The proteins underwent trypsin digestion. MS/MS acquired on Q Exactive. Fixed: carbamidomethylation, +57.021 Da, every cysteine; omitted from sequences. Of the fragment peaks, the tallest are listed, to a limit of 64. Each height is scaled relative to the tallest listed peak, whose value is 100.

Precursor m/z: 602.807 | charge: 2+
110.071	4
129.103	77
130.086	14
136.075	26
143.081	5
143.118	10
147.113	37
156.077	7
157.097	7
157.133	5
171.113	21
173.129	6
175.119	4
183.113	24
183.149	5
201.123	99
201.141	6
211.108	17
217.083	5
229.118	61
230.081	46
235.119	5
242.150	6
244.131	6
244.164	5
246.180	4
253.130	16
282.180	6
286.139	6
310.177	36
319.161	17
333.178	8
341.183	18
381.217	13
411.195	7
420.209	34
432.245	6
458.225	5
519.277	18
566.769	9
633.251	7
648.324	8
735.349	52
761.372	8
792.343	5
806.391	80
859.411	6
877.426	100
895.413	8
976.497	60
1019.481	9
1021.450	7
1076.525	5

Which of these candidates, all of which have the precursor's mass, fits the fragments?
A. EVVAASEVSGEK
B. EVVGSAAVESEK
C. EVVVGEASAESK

(A)

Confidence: 0.99
Annotation: 129.10 -> y1-H2O; 130.09 -> y1-NH3; 143.08 -> internal AA; 143.12 -> internal VA-CO; 147.11 -> y1; 171.11 -> internal VA; 201.12 -> a2; 211.11 -> b2-H2O; 217.08 -> internal SE; 229.12 -> b2; 242.15 -> internal VAA; 244.13 -> internal VSG; 310.18 -> b3-H2O; 333.18 -> y3; 381.22 -> b4-H2O; 420.21 -> y4; 519.28 -> y5; 648.32 -> y6; 735.35 -> y7; 806.39 -> y8; 859.41 -> y9-H2O; 877.43 -> y9; 976.50 -> y10